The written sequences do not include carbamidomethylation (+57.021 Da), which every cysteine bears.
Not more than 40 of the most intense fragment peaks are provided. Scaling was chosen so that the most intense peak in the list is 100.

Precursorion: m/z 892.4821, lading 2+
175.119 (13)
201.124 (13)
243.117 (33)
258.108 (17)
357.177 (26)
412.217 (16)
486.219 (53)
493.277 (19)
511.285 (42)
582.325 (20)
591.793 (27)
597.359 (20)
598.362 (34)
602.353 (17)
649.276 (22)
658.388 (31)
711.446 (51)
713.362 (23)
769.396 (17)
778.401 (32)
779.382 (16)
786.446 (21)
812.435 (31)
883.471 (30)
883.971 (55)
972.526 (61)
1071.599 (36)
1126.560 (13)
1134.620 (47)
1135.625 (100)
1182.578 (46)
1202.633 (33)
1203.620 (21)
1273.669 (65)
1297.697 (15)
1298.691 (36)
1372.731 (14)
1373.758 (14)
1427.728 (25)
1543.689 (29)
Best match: ASGPVVAMVWQGLDVVR 0.99
Molecular formula: C80H130N22O22S
Theoretical neutral mass: 1782.9451 Da
Matched intensity: 42%
Cleavages seen: 8 of 16
Neutral mass: 1782.950 Da
Marked peaks: y11 at 1273.67 | y8 at 972.53 | parent-NH3²⁺ at 883.97 | b6 at 511.29 | y9 at 1071.60 | y10 at 1202.63 | b9 at 812.44 | y6 at 658.39 | parent-H2O²⁺ at 883.47 | b8 at 713.36 | y7 at 786.45 | b7 at 582.33 | b6-H2O at 493.28 | b5 at 412.22 | y12 at 1372.73 | y1 at 175.12 | b11 at 1126.56

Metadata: Conditions of this sample: run type: standard. Which fragmentation method? HCD. These are synthetic peptides, not a digest.